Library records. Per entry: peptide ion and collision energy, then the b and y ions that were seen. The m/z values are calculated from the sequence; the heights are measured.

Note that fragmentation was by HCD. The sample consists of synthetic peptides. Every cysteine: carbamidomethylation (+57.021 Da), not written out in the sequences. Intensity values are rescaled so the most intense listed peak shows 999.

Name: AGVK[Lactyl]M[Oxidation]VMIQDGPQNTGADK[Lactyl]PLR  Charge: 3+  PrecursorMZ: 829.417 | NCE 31
#1 129.0659  23 b2
#2 175.1190  999 y1
#3 228.1343  222 b3
#4 288.2030  761 y2
#5 337.6807  15 b6^2
#6 385.2558  487 y3
#7 414.7323  31 y7^2
#8 428.2504  265 b4
#9 465.2562  124 y8^2
#10 575.2858  175 b5
#11 585.3719  557 y4
#12 634.8333  196 y11^2
#13 658.3229  24 b12^2
#14 674.3542  377 b6
#15 700.3988  348 y5
#16 722.3522  36 b13^2
#17 771.4359  257 y6
#18 805.3947  288 b7
#19 828.4574  981 y7
#20 841.4288  6 y15^2
#21 918.4787  177 b8
#22 929.5051  328 y8
#23 1043.5480  459 y9
#24 1046.5374  116 b9
#25 1051.4983  92 b19^2
#26 1156.5667  27 b21^2
#27 1161.5642  6 b10
#28 1171.6066  163 y10
#29 1218.5857  50 b11
#30 1268.6593  29 y11
#31 1325.6808  9 y12
#32 1440.7078  49 y13
#33 1443.6970  3 b13

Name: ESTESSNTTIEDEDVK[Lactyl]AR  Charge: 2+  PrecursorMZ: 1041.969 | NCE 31
#1 175.1190  331 y1
#2 217.0819  26 b2
#3 246.1561  100 y2
#4 318.1296  57 b3
#5 446.2722  299 y3
#6 447.1722  33 b4
#7 534.2042  22 b5
#8 545.3406  188 y4
#9 573.7855  124 y9^2
#10 735.2792  15 b7
#11 789.4101  111 y6
#12 836.3268  14 b8
#13 883.4080  21 y15^2
#14 904.4371  336 y7
#15 933.9318  34 y16^2
#16 977.4478  13 y17^2
#17 1033.4796  999 y8
#18 1050.4586  28 b10
#19 1146.5637  320 y9
#20 1247.6113  238 y10
#21 1348.6591  41 y11
#22 1462.7020  115 y12
#23 1549.7340  125 y13
#24 1636.7660  48 y14

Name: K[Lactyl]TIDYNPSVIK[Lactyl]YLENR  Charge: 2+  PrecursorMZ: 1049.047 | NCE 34
#1 175.1190  114 y1
#2 289.1619  137 y2
#3 302.1711  198 b2
#4 415.2551  52 b3
#5 418.2045  54 y3
#6 530.2820  130 b4
#7 531.2885  117 y4
#8 645.8563  22 y10^2
#9 693.3454  28 b5
#10 694.3519  133 y5
#11 807.3883  26 b6
#12 894.4680  207 y6
#13 1007.5520  222 y7
#14 1106.6205  85 y8
#15 1193.6525  81 y9
#16 1290.7052  999 y10
#17 1404.7482  334 y11
#18 1567.8115  137 y12
#19 1682.8384  146 y13
#20 1795.9225  59 y14